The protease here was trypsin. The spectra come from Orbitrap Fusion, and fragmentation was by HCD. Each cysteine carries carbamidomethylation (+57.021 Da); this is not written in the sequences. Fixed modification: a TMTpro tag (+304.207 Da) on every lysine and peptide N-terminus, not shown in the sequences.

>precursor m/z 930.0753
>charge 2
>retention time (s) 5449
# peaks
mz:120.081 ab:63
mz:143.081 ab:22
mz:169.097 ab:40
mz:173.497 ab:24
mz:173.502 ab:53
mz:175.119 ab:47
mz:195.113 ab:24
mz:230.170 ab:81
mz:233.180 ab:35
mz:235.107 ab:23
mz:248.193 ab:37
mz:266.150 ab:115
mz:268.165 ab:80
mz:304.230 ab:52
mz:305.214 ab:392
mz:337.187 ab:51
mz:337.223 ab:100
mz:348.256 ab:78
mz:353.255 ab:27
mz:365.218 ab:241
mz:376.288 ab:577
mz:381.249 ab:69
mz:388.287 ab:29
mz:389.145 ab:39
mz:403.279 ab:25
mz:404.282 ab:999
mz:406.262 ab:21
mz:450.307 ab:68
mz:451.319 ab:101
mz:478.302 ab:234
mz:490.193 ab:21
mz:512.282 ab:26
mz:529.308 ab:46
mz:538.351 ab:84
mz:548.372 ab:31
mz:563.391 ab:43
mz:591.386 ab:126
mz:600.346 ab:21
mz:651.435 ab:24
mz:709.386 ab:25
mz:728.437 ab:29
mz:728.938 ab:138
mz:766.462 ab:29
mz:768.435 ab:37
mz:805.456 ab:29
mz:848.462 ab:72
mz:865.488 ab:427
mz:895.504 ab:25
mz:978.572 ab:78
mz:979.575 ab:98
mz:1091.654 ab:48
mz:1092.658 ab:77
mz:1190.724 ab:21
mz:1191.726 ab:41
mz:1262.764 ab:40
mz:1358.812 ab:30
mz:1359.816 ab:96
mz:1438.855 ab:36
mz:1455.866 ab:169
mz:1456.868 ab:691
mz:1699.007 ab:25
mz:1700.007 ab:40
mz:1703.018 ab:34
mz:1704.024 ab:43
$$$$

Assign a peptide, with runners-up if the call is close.
VPPAVIIPPAAPLSGR
Estimated confidence: secure
Could also be: nothing close

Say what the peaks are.
internal AA 143.081
internal PA 169.097
y1 175.119
internal PP 195.113
internal PPA 266.150
internal PAV 268.165
intact tag 305.214
internal PPAA 337.187
internal PPAV 365.218
a1 376.288
internal PAVI 381.249
b1 404.282
internal PPAVI 478.302
y5-NH3 512.282
y5 529.308
internal PPAVII 591.386
y6 600.346
y15++ 728.437
y8 768.435
y9-NH3 848.462
y9 865.488
y10 978.572
y11 1091.654
y12 1190.724
y14 1358.812
y15 1455.866